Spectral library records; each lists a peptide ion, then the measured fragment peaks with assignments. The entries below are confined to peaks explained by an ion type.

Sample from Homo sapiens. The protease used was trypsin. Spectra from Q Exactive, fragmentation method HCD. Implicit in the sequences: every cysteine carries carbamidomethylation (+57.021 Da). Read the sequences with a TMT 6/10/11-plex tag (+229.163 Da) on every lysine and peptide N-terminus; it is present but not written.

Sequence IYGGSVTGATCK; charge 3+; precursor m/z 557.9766
136.076 11 imm(Y)
159.076 13 TG internal
173.092 3 AT internal
230.114 6 TGA internal
230.170 80 cleaved tag
260.143 6 y_2-NH3 2+
268.656 4 y_2 2+
315.259 13 a_1
319.180 7 y_3 2+
343.254 24 b_1
345.694 6 y_4-H2O 2+
376.276 80 y_1
506.318 14 b_2
536.306 57 y_2
563.339 13 b_3
620.360 31 b_4
637.353 39 y_3
679.399 26 a_5
689.383 28 b_5-H2O
707.393 100 b_5
747.403 12 y_5-H2O
765.415 17 y_5
778.467 11 a_6
806.462 18 b_6
848.448 4 y_6-H2O
866.459 7 y_6
907.506 4 b_7
946.518 4 b_8-H2O
964.530 9 b_8
Confidence in the match: confident

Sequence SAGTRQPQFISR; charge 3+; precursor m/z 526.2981
120.081 16 imm(F)
158.092 21 y_1-NH3
175.119 58 y_1
226.119 30 QP internal
230.170 100 cleaved tag
245.124 24 y_2-NH3
262.150 15 y_2
317.203 16 b_1
351.709 32 b_5 2+
373.187 9 PQF internal
374.211 7 y_6 2+
375.234 14 y_3
388.240 16 b_2
407.224 6 b_6-NH3 2+
415.738 18 b_6 2+
445.261 42 b_3
518.314 6 a_4
520.293 15 p-H2O 3+
522.304 21 y_4
528.294 39 b_8 2+
546.308 25 b_4
601.827 36 b_9 2+
630.843 9 y_11 2+
633.334 18 y_5-NH3
650.363 19 y_5
658.368 6 b_10 2+
685.384 32 b_5-NH3
701.881 6 b_11 2+
747.414 81 y_6
858.447 8 y_7-NH3
875.473 18 y_7
1172.612 6 y_10-NH3
Confidence in the match: confident

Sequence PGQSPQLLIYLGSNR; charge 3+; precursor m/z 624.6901
136.076 16 imm(Y)
158.092 6 y_1-NH3
175.119 15 y_1
199.181 9 LL-CO internal
226.119 28 PQ internal
227.176 7 LL internal
230.170 26 cleaved tag
249.160 12 IY-CO internal
272.136 8 y_2-NH3
277.154 7 IY internal
289.162 4 y_2
313.151 3 QSP internal
339.203 3 PQL internal
359.168 3 y_3-NH3
376.193 5 y_3
384.244 6 b_2
416.189 10 y_4-NH3
433.216 43 y_4
484.309 4 a_3
512.304 32 b_3
529.274 4 y_5-NH3
546.300 31 y_5
571.340 13 a_4
581.325 16 b_4-H2O
599.335 75 b_4
692.336 5 y_6-NH3
709.363 56 y_6
796.452 18 a_6
822.447 39 y_7
824.446 100 b_6
909.536 11 a_7
935.532 23 y_8
937.531 35 b_7
1048.617 9 y_9
1050.616 16 b_8
Confidence in the match: confident

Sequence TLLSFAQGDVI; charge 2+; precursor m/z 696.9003
120.081 52 imm(F)
173.056 3 GD internal
186.088 5 QG internal
191.118 4 FA-CO internal
200.103 15 AQ internal
207.113 4 SF-CO internal
219.113 5 FA internal
230.170 12 cleaved tag
231.170 9 y_2
235.108 4 SF internal
257.124 3 AQG internal
272.125 3 GDV internal
301.115 18 QGD internal
303.223 4 a_1
331.218 23 b_1
372.152 6 AQGD internal
416.307 8 a_2
426.292 4 b_2-H2O
444.302 47 b_2
529.392 8 a_3
557.386 56 b_3
616.425 6 a_4
626.408 64 b_4-H2O
644.418 100 b_4
763.492 22 a_5
773.476 39 b_5-H2O
791.487 65 b_5
834.525 5 a_6
844.515 3 b_6-H2O
862.524 42 b_6
962.585 2 a_7
990.583 9 b_7
1047.605 3 b_8
1145.605 4 b_9-NH3
1162.631 24 b_9
Confidence in the match: confident